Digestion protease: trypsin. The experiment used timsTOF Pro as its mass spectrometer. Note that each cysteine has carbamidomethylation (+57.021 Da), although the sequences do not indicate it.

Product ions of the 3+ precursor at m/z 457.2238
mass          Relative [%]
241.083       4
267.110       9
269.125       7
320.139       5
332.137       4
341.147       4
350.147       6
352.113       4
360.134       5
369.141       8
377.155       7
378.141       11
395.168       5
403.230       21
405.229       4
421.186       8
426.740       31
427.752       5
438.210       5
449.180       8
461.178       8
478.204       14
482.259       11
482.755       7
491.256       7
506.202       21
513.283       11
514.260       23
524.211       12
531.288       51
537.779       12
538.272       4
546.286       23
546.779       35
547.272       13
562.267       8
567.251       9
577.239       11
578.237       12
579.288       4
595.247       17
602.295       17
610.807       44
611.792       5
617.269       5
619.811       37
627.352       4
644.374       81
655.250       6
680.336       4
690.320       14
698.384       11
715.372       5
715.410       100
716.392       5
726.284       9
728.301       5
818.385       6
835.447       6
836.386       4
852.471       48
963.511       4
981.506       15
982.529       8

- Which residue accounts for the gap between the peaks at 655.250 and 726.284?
  Taking the difference yields 71.034, in agreement with alanine (A), residue mass 71.037.

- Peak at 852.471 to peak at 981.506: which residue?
  The gap comes to 129.035. The residue that fits is glutamate (E), residue mass 129.043.

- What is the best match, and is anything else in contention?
  MEQEHAIQVER
Reliability: firm

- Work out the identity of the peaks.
  267.110 int(EH), 377.155 int(QEH-H2O), 395.168 int(QEH), 403.230 y3, 426.740 y7^2+, 482.259 y8-H2O^2+, 491.256 y8^2+, 513.283 y4-H2O, 514.260 y4-NH3, 524.211 int(EQEH), 531.288 y4, 546.286 y9-H2O^2+, 546.779 y9-NH3^2+, 610.807 y10-H2O^2+, 619.811 y10^2+, 627.352 y5-NH3, 644.374 y5, 655.250 b5, 698.384 y6-NH3, 715.410 y6, 726.284 b6, 835.447 y7-NH3, 852.471 y7, 963.511 y8-H2O, 981.506 y8

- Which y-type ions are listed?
  y3, y4, y5, y6, y7, y8 and y10.

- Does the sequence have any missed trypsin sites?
  The peptide contains none.

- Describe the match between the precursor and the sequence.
  Computed m/z 457.2225, giving +2.9 ppm error.